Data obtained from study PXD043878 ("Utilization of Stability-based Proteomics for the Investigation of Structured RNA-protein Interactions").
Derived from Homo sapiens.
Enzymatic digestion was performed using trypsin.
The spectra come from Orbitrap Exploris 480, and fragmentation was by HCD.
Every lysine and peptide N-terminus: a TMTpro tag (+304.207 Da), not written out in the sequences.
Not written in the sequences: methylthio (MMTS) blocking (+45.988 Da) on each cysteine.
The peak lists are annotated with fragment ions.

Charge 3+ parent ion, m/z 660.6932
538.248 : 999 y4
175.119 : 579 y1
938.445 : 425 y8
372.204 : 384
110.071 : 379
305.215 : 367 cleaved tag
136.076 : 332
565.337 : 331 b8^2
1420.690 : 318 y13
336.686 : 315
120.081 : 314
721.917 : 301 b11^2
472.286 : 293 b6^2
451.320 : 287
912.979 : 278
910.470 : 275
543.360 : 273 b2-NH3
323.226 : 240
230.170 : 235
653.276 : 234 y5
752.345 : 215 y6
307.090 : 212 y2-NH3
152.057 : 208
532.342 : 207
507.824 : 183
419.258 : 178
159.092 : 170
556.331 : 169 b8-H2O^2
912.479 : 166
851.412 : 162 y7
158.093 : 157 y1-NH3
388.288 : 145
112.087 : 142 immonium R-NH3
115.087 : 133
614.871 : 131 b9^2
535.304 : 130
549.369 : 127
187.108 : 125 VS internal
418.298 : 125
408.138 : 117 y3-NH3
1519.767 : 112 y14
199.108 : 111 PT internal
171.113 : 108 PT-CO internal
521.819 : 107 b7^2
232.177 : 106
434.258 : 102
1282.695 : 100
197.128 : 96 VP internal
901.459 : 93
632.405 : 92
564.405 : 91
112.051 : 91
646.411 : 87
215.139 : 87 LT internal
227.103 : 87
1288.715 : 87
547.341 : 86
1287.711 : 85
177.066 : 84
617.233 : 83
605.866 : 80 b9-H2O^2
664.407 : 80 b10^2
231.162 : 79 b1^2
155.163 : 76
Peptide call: RVPTANVSVVDLTCR [secure, 99%]
Monoisotopic mass: 1979.0617 Da; Precursor mass error: -2.0 ppm; Intensity explained: 51%; Protein match: Glyceraldehyde-3-phosphate dehydrogenase (GAPDH, P04406); Order taken from the database: P3-N6, L12-C14